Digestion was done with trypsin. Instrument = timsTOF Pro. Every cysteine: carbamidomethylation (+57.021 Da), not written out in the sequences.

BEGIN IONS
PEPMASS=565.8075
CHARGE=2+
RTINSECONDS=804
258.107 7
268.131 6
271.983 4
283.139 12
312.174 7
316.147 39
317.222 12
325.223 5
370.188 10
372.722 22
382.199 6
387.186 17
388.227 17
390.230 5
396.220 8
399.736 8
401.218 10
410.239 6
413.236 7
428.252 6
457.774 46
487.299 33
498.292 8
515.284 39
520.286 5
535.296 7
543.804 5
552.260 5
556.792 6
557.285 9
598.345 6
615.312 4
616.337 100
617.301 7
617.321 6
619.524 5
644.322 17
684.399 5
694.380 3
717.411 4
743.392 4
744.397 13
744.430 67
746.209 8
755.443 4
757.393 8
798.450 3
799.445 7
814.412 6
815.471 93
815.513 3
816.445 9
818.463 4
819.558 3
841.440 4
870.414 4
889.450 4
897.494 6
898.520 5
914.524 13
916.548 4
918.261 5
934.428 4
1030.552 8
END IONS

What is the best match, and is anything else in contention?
{"TDVAKEVAAAR": "99%"}

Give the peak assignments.
y6	616.337
y8	815.471
y7	744.430
y9^2+	457.774
b5	515.284
b3	316.147
y5	487.299
y7^2+	372.722
b6	644.322
y4	388.227
b4	387.186
y9	914.524
b7	743.392
y8-NH3	798.450

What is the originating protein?
DCC-interacting protein 13-beta (Appl2, B4F779), residues 161 to 171.

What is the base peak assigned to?
The peak at m/z 616.337 is the ion y6, which here means the last 6 residues (EVAAAR), charge 1+.